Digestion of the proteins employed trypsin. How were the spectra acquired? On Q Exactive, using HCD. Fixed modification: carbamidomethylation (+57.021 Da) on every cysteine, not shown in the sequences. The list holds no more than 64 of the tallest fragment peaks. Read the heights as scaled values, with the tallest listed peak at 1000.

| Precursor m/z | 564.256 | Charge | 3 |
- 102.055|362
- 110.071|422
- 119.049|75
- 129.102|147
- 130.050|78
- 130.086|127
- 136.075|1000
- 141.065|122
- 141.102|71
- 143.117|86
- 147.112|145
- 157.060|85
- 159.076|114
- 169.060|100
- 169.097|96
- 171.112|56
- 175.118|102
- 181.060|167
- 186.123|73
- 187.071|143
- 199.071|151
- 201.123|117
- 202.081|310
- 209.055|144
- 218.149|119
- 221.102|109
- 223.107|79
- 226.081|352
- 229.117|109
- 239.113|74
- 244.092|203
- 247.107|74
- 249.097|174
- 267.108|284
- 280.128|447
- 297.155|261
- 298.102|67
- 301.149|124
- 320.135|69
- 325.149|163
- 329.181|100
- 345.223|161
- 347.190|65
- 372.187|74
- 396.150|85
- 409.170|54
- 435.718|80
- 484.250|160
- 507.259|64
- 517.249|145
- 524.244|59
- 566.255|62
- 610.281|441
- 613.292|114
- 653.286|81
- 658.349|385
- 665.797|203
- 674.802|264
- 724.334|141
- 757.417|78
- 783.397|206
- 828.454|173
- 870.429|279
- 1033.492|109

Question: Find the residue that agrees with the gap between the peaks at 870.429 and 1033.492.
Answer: Here the gap is 163.063, a match for tyrosine (Y) with its residue mass of 163.063.

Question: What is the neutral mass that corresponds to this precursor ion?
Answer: Applying (m/z − 1.00728) × 3 yields 1689.746 Da.

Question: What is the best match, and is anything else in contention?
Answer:
1. ENVEGEYSGLEHEAK (confidence 99%)

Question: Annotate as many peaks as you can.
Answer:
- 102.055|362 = a1
- 110.071|422 = imm(H)
- 119.049|75 = ?
- 129.102|147 = y1-18
- 130.050|78 = ?
- 130.086|127 = y1-17
- 136.075|1000 = imm(Y)
- 141.065|122 = ?
- 141.102|71 = ?
- 143.117|86 = internal GL-28
- 147.112|145 = y1
- 157.060|85 = ?
- 159.076|114 = internal EG-28
- 169.060|100 = internal EG-18
- 169.097|96 = ?
- 171.112|56 = internal GL
- 175.118|102 = ?
- 181.060|167 = ?
- 186.123|73 = ?
- 187.071|143 = internal EG
- 199.071|151 = ?
- 201.123|117 = y2-17
- 202.081|310 = ?
- 209.055|144 = ?
- 218.149|119 = y2
- 221.102|109 = ?
- 223.107|79 = ?
- 226.081|352 = b2-18
- 229.117|109 = internal VE
- 239.113|74 = internal EH-28
- 244.092|203 = b2
- 247.107|74 = ?
- 249.097|174 = internal EH-18
- 267.108|284 = internal EH
- 280.128|447 = ?
- 297.155|261 = ?
- 298.102|67 = ?
- 301.149|124 = ?
- 320.135|69 = ?
- 325.149|163 = b3-18
- 329.181|100 = y3-18
- 345.223|161 = ?
- 347.190|65 = y3
- 372.187|74 = ?
- 396.150|85 = internal EHE
- 409.170|54 = ?
- 435.718|80 = y8^2
- 484.250|160 = y4
- 507.259|64 = ?
- 517.249|145 = y9^2
- 524.244|59 = ?
- 566.255|62 = ?
- 610.281|441 = y11^2
- 613.292|114 = y5
- 653.286|81 = ?
- 658.349|385 = ?
- 665.797|203 = y12-18^2
- 674.802|264 = y12^2
- 724.334|141 = y13^2
- 757.417|78 = ?
- 783.397|206 = y7
- 828.454|173 = ?
- 870.429|279 = y8
- 1033.492|109 = y9

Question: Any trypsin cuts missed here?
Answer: No missed cleavages.

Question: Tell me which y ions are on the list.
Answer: y1, y2, y3, y4, y5, y7, y8, y9, y11, y12 and y13.

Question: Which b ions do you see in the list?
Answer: b2.